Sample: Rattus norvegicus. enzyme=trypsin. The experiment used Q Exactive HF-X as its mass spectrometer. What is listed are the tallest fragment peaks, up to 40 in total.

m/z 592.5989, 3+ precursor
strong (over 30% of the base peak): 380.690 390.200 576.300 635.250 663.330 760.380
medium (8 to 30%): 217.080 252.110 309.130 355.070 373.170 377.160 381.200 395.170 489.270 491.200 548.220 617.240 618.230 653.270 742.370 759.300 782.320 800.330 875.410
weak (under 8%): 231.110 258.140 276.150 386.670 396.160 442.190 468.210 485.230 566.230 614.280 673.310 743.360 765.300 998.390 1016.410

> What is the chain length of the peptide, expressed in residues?
It contains 16 residues.

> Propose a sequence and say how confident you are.
1. EQHNGSFTDPSSVNEK - 99%

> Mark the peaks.
276.150: y2 | 390.200: y3 | 489.270: y4 | 576.300: y5 | 663.330: y6 | 760.380: y7 | 380.690: y7^2 | 875.410: y8 | 395.170: b3 | 566.230: b5 | 653.270: b6 | 800.330: b7 | 1016.410: b9 | 258.140: y2-H2O | 373.170: y3-NH3 | 742.370: y7-H2O | 743.360: y7-NH3 | 377.160: b3-H2O | 491.200: b4-H2O | 548.220: b5-H2O | 635.250: b6-H2O | 782.320: b7-H2O | 442.190: b8-H2O^2 | 998.390: b9-H2O | 217.080: int(TD) | 252.110: int(HN) | 309.130: int(HNG) | 396.160: int(HNGS) | 614.280: int(PSSVNE)

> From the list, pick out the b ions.
b3, b5, b6, b7 and b9.